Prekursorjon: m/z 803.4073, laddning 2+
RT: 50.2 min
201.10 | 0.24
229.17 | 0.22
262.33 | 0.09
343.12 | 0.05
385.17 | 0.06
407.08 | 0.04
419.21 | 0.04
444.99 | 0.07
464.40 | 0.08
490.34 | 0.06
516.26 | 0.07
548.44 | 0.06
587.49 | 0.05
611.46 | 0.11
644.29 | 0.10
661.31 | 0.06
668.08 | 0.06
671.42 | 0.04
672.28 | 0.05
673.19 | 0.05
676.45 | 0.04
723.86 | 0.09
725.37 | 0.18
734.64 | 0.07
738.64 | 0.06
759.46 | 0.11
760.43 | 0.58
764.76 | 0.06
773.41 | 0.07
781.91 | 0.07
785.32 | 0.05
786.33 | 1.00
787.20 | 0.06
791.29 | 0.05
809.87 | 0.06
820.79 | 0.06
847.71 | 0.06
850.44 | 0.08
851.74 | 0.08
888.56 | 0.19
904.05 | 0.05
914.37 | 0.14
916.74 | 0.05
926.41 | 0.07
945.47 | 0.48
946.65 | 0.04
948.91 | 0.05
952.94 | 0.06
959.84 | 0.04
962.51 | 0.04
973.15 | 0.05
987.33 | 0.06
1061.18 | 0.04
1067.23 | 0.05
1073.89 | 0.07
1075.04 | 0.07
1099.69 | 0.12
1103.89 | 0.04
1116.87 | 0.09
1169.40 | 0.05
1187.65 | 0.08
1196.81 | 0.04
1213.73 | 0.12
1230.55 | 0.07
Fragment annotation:
464.40 → y4
611.46 → y5 +F
725.37 → y6 +N
888.56 → y7 +Y
945.47 → y8 +G
1116.87 → y9 +K[Carbamyl]
229.17 → b2 +DL
490.34 → b4 +FN
661.31 → b5 +K[Carbamyl]
1099.69 → y9-NH3
1213.73 → y10-NH3
644.29 → b5-NH3
201.10 → a2
946.65 → y8 isotope
Candidate: DLFNK[Carbamyl]GYNFGFLK 90%
PTMs: carbamylation on K5 | Elemental formula: C77H108N18O20 | Error: +0.8 ppm | Bonds covered: 7 of 12 | Neutral mass: 1604.800 Da | Order not fixed by the main ion series: D1-L2, F3-N4, G10-K13

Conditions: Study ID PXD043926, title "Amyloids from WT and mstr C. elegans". Source species: Caenorhabditis elegans. Young adult worms homogenized in NP-40 lysis buffer, Benzonase-treated; insoluble pellet washed, amyloids recovered in water washes and salted out with 200 mM NaCl; trypsin and chymotrypsin digestion; Orbitrap Fusion Lumos LC-MS/MS. The protease used was trypsin. For these measurements the instrument was Orbitrap Fusion Lumos and fragmentation was done by HCD. MS2 resolution: low (0.5 m/z tolerance).